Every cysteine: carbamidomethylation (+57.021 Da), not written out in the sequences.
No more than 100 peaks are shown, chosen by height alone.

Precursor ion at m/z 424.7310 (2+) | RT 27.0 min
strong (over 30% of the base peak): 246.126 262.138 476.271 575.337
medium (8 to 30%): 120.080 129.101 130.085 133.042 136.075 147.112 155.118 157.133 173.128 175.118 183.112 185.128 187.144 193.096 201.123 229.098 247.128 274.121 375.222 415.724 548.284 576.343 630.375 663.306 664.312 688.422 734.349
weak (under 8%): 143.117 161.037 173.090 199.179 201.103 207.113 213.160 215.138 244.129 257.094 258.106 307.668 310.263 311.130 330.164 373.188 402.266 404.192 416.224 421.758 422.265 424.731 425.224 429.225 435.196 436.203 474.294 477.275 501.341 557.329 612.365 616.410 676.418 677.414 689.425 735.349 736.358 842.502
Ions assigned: y1 +K = 147.112; y2 +D = 262.138; y3 +L = 375.222; y4 +T = 476.271; y5 +V = 575.337; y6 +L = 688.422; b2 +CL = 274.121; b3 +V = 373.188; y1-H2O = 129.101; y1-NH3 = 130.085; y2-H2O = 244.129; y5-H2O = 557.329; a1 = 133.042; a2 = 246.126; precursor-H2O++ = 415.724; precursor++ = 424.731; VT-CO internal = 173.128; VT-H2O internal = 183.112; TL-CO internal = 187.144; VT internal = 201.123; LV internal = 213.160; TL internal = 215.138; TLD internal = 330.164; a2 isotope = 247.128; precursor-H2O++ isotope = 416.224; y4 isotope = 477.275; y5 isotope = 576.343; y6 isotope = 689.425
Top hit: CLVTLDK
Posterior probability: 99%
Bonds covered: 6 of 6 | Source protein: PIH1 N-terminal domain-containing protein (CELE_F32D8.4, Q19965) | Protein positions: 248-254 | Organism: Caenorhabditis elegans | Neutral mass: 847.447 Da | Order taken from the database: none

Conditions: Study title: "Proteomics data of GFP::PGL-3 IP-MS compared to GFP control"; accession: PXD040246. Origin (species): Caenorhabditis elegans. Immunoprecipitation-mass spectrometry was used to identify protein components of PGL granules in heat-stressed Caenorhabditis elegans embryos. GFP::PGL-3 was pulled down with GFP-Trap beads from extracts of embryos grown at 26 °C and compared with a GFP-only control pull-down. The proteins had been digested by trypsin. Fragment spectra were generated by HCD and measured on Orbitrap Exploris 480.